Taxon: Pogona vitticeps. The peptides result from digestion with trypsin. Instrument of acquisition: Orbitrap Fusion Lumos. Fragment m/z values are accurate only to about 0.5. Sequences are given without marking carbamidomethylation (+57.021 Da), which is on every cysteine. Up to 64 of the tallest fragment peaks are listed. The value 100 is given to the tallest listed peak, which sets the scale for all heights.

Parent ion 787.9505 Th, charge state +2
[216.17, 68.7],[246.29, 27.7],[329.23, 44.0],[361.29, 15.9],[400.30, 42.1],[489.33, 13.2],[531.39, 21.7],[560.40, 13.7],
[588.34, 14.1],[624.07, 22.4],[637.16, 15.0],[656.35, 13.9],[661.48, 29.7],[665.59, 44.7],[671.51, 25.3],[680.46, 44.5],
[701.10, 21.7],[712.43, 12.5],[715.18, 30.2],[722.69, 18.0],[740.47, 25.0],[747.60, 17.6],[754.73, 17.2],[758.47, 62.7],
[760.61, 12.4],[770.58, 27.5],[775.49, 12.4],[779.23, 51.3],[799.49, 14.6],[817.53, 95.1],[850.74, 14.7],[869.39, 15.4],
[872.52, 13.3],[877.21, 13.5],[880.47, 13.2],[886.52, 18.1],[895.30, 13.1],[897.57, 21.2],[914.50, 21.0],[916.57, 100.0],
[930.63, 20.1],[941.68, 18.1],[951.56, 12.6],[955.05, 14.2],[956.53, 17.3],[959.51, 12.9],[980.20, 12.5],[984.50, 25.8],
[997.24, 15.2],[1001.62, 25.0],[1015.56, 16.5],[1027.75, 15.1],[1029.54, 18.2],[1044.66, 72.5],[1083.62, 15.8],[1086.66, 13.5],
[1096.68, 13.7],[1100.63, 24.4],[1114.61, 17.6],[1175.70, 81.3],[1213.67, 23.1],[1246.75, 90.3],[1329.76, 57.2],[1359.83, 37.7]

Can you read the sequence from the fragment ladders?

The precursor sits at m/z 787.9505 with charge 2+, so the neutral mass is 1573.886 Da.

We read the y series from the C-terminus, starting from water plus a proton (19.018):
y2 246.29: +227.27 = a gap, perhaps A + R, or K/Q + V, or L/I + N
y3 361.29: +115.00 = D
y4 489.33: +128.04 = K/Q
y5 560.40: +71.07 = A
y6 661.48: +101.08 = T
y7 760.61: +99.13 = V
y8 817.53: +56.92 = G
y9 916.57: +99.04 = V
y10 1044.66: +128.09 = K/Q
y11 1175.70: +131.04 = M
y12 1246.75: +71.05 = A
y13 1359.83: +113.08 = L/I
Subtract the last y ion from the whole peptide (MH+): 215.06 = a gap, perhaps K/Q + S, or N + T

The b series goes from the N-terminus, and its starting value is a proton (1.007):
b2 216.17: +215.16 = a gap, perhaps K/Q + S, or N + T
b3 329.23: +113.06 = L/I
b4 400.30: +71.07 = A
b5 531.39: +131.09 = M
b7 758.47: +227.08 = a gap, perhaps A + R, or K/Q + V, or L/I + N
b ion 914.50: +156.03 = a gap, perhaps R, or G + V
b ion 1015.56: +101.06 = T
b ion 1086.66: +71.10 = A
b ion 1329.76: +243.10 = a gap, perhaps D + K/Q, or E + N, or G + W, or R + S
Step from the final b ion to the whole peptide (MH+ - H2O): 227.12 = a gap, perhaps A + R, or K/Q + V, or L/I + N

What the steps support is [215.16 Da]LAM(K/Q)VGVTA(K/Q)D[227.27 Da]; they leave the rest open. L stands for leucine or isoleucine, which have the same mass.

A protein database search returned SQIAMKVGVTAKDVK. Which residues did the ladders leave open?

- SQ: calculated 215.091, observed 215.16
- VK: calculated 227.163, observed 227.27
The peptide's calculated mass is 1573.886 Da.

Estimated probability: 0.99
Fragment assignments: b2 (216.17) | y2 (246.29) | b3 (329.23) | y3 (361.29) | b4 (400.30) | y4 (489.33) | b5 (531.39) | y5 (560.40) | y11++ (588.34) | y12++ (624.07) | y6 (661.48) | b13++ (665.59) | y13++ (680.46) | b14++ (715.18) | b7-H2O (740.47) | b7 (758.47) | y7 (760.61) | prec-H2O++ (779.23) | y8-H2O (799.49) | y8 (817.53) | a9 (886.52) | b9-NH3 (897.57) | b9 (914.50) | y9 (916.57) | b10 (1015.56) | y10 (1044.66) | b11 (1086.66) | y11 (1175.70) | y12 (1246.75) | b13 (1329.76) | y13 (1359.83)